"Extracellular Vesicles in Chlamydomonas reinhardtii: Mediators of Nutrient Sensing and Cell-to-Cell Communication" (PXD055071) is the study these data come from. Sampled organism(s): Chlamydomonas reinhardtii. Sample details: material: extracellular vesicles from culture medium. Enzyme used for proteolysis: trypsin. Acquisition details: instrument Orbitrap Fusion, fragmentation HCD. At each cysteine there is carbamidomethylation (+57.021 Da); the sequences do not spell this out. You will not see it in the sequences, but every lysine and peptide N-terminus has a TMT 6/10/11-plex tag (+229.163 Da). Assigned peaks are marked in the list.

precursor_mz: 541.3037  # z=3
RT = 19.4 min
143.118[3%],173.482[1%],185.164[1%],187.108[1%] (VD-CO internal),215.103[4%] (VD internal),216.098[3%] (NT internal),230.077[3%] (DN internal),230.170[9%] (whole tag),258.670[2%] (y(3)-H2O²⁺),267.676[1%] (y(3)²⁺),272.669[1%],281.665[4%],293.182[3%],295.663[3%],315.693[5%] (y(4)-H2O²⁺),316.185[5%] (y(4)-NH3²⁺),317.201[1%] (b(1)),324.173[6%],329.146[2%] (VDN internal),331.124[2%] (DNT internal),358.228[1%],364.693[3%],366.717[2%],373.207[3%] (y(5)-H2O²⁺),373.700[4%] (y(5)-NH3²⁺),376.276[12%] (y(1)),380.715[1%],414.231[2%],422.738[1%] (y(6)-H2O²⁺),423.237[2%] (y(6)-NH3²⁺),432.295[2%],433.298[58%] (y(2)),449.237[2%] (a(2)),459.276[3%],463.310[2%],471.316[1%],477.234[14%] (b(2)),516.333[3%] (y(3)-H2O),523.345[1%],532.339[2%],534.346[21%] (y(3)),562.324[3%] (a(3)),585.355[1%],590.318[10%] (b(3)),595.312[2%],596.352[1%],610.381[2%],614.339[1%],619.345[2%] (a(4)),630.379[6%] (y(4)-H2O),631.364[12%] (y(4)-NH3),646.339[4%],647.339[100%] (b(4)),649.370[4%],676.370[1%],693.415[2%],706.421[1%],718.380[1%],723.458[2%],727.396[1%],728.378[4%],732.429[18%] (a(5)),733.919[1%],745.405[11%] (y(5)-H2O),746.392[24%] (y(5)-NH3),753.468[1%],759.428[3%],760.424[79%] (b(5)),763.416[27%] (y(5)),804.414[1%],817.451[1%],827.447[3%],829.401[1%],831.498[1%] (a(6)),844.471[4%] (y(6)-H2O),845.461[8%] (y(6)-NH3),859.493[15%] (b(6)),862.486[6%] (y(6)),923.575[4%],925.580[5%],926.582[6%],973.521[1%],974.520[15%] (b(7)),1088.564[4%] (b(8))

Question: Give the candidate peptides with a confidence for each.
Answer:
1. SCLGIVDNTGK: firm, 99%